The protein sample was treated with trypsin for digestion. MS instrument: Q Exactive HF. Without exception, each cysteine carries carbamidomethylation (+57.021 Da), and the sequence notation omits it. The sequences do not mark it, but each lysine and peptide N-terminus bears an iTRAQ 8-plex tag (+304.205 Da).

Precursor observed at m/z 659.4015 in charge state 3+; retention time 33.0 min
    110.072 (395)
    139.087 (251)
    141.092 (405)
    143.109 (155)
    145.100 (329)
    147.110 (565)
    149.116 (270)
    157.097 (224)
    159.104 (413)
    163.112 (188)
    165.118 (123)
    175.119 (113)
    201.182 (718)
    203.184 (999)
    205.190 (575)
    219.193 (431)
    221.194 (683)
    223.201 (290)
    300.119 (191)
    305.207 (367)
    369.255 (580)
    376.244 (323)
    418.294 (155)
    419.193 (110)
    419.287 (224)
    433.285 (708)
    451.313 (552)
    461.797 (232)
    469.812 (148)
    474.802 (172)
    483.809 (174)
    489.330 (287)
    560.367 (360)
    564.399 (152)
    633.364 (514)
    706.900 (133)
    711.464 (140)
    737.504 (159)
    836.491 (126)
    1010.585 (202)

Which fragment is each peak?
305.207 intact tag | 369.255 b1++ | 433.285 b2++ | 451.313 y1+ | 474.802 b3-H2O++ | 483.809 b3++ | 564.399 y2+ | 633.364 b6++ | 706.900 b7++ | 711.464 y3+ | 737.504 b1+ | 1010.585 y6+

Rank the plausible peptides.
1. KQTPSDFLK	confident, 99%

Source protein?
U6 snRNA-associated Sm-like protein LSm6 (LSM6, A0A452E3D7), residues 5 to 13; number of other genes with the same peptide: 2.

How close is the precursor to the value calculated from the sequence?
The calculated m/z comes out at 659.4030, for an error of -2.2 ppm.

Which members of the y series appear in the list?
y1, y2, y3 and y6.